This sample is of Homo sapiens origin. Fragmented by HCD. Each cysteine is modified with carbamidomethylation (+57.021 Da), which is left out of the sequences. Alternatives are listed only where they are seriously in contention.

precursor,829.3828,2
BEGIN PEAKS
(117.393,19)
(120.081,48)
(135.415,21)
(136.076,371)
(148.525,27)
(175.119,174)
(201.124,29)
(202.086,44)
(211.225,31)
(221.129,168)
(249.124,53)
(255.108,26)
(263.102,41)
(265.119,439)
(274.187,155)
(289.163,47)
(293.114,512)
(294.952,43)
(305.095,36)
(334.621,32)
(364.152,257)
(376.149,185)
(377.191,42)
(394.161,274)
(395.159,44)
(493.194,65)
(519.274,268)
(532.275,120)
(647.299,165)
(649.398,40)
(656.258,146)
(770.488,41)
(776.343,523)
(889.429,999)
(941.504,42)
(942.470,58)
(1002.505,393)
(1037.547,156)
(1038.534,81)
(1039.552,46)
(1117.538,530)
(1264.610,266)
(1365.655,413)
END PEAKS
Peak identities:
889.43,y7
1117.54,y9
776.34,y6
293.11,b2
265.12,a2
1365.66,y11
1002.51,y8
136.08,immonium Y
394.16,b3
1264.61,y10
364.15,internal-TFD
376.15,b3-H2O
175.12,y1
221.13,internal-TF-CO
647.30,y5
274.19,y2
656.26,b5
532.28,y4
493.19,internal-ETFD
249.12,internal-TF
120.08,immonium F
263.10,internal-FD
Sequence: YETFDILEDEEVR
P(correct): 99%
Modifications: none | Calculated monoisotopic mass: 1656.7519 Da | Precursor error: -0.5 ppm | Intensity explained: 84% | Backbone bonds with an ion: 10 of 12 | Protein match: Glutaredoxin-3 (GLRX3, O76003) | Residues: 278-290 | Measured neutral mass: 1656.751 Da | Order not shown by the fragments: Y1-E2